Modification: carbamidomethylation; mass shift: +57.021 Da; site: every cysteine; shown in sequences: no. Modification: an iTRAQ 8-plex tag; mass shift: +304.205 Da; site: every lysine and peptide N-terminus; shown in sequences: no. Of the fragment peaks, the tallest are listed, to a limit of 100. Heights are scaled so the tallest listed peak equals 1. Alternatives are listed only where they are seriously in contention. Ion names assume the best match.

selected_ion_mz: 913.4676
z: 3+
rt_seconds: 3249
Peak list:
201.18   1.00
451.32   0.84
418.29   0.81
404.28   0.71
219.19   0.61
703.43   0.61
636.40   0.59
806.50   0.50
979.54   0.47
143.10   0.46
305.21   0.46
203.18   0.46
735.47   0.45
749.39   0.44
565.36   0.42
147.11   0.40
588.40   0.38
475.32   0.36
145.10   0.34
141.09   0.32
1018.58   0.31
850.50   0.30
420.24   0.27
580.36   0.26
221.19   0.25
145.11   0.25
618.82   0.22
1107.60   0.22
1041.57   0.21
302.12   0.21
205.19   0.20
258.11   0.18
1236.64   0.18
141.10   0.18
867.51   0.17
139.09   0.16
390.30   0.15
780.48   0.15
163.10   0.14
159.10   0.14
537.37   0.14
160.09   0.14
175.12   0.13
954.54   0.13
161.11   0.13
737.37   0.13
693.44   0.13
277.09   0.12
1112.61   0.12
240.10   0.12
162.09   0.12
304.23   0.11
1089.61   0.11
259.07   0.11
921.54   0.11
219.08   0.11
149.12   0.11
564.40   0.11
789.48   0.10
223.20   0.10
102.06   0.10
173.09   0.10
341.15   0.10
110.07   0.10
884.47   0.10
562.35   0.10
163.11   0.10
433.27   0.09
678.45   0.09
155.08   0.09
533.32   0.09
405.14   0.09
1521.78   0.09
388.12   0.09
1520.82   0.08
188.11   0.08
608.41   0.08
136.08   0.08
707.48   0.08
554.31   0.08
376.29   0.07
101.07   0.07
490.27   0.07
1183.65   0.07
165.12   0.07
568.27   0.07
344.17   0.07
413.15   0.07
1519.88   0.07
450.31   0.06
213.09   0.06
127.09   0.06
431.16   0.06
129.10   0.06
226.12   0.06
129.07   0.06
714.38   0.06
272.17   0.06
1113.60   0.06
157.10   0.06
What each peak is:
mz,ion
101.07,imm Q
102.06,imm E
305.21,intact tag
376.29,a1
404.28,b1
405.14,QEM[+15.9949] internal
451.32,y1
475.32,b2
562.35,y2-H2O
580.36,y2
588.40,b3
693.44,y3
703.43,b4
780.48,y4
850.50,b5
867.51,y5
954.54,y6
979.54,b6
1041.57,y7
1107.60,b7
1112.61,y8
1183.65,y9
1236.64,b8
Hits:
* VALDFEQEM[+15.9949]ATAASSSSLEK (confidence 99%)
Modified residues: oxidation on M9 | Chemical formula: C103[13C]14H192N28[15N]2O42S | Mass error: -4.8 ppm | Matched intensity: 31% | Bonds covered: 17 of 19

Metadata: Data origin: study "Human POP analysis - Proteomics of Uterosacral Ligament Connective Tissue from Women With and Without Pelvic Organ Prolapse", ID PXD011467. The origin of the sample is Homo sapiens. Sample details: material: uterosacral ligament connective tissue. Cleaved with trypsin. The measurements were made on Q Exactive.